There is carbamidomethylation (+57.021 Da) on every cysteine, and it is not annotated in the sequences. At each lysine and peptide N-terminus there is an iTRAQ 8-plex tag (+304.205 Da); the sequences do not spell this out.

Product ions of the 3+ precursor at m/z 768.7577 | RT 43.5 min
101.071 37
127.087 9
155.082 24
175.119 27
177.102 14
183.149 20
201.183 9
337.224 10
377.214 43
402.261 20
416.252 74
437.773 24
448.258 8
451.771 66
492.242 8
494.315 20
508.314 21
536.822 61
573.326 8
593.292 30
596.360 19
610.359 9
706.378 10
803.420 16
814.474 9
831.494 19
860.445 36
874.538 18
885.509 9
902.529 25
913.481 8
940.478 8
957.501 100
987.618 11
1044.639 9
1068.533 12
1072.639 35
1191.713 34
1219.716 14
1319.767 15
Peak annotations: y(1) 175.119, y(3) 377.214, y(4) 492.242, y(5) 593.292, y(6) 706.378, y(7) 803.420, y(8) 860.445, y(9) 957.501, b(4) 831.494, b(4)++ 416.252, b(5) 902.529, b(5)++ 451.771, b(6)++ 508.314, b(7) 1072.639, b(7)++ 536.822, b(8) 1219.716, b(8)++ 610.359, y(9)-NH3 940.478, y(10)-NH3 1068.533, y(17)-H2O++ 913.481, b(2)-NH3 573.326, b(4)-NH3 814.474, b(5)-NH3 885.509, a(5) 874.538, a(8) 1191.713, internal-PG-CO 127.087, internal-PG 155.082, Q immonium 101.071
Peptide matches:
1. RELQALGFQPGPITDTTR (prob. 99%)
Molecular formula: C94[13C]7H166N29[15N]O31
Theoretical neutral mass: 2303.2540 Da
Mass error: -1.2 ppm
Share of listed intensity explained: 81%
Backbone bonds with an ion: 13 of 17
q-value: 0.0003
From protein: LEM domain-containing protein 2 (LEMD2, A0A452F157)
Protein positions: 11-28
Taxon: Capra hircus
Precursor neutral mass: 2303.251 Da
Order not shown by the fragments: R1-Q4

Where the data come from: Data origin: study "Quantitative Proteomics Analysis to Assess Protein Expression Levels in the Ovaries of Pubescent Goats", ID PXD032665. Sample species: Capra hircus. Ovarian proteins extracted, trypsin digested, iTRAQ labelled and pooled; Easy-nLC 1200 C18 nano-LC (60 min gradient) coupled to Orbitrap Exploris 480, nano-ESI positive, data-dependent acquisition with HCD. The sample: strain: Anhui white goat; material: ovary; itraq mix: prepubertal and pubertal ovaries. The digestion used trypsin.